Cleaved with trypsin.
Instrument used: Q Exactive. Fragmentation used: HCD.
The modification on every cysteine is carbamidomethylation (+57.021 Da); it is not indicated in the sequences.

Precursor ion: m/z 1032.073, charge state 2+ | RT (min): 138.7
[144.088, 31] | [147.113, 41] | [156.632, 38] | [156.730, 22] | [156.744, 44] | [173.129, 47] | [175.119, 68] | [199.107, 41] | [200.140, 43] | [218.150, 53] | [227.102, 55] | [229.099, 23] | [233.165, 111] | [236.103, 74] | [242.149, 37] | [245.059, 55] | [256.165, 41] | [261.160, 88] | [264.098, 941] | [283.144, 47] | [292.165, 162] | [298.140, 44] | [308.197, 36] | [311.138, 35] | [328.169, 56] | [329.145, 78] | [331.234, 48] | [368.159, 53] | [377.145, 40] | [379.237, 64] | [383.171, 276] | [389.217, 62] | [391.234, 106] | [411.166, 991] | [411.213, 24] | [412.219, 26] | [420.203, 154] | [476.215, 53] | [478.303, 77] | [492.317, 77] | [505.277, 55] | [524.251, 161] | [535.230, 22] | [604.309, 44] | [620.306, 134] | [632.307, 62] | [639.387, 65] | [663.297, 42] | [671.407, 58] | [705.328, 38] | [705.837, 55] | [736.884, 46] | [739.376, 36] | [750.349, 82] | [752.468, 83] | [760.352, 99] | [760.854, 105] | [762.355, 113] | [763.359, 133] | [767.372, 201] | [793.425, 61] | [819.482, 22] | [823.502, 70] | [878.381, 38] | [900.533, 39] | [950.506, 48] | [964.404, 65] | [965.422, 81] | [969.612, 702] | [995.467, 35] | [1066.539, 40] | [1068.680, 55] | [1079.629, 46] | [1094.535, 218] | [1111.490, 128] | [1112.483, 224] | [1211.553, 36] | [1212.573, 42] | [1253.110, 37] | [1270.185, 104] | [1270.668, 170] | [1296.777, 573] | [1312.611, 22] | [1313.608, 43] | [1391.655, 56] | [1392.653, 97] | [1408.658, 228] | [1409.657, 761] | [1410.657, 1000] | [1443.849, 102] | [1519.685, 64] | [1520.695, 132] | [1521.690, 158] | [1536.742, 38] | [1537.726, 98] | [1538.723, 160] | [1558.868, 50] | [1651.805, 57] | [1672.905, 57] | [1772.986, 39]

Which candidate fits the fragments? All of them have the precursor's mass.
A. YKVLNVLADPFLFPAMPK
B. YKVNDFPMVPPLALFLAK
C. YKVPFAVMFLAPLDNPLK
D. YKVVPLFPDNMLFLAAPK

Choice B, YKVNDFPMVPPLALFLAK. Matched ions (b and y): 5 for A, 19 for B, 4 for C and 4 for D.

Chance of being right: 99%
Peak annotations:
- 969.612: y9
- 1296.777: y12
- 1094.535: b9
- 767.372: b6
- 292.165: b2
- 620.306: b5
- 391.234: b3
- 1443.849: y13
- 750.349: b6-NH3
- 329.145: internal VND
- 492.317: internal PPLAL
- 478.303: y4
- 639.387: internal PPLALF
- 379.237: internal PPLA
- 793.425: b14++
- 1672.905: y15
- 328.169: internal PMV
- 1068.680: y10
- 505.277: b4
- 476.215: internal VNDF
- 218.150: y2
- 1558.868: y14
- 950.506: b17-NH3++
- 331.234: y3
- 736.884: b13++
- 200.140: y2-H2O
- 147.113: y1
- 377.145: internal NDF
- 1066.539: a9
- 308.197: internal PPL
- 739.376: a6
- 995.467: b8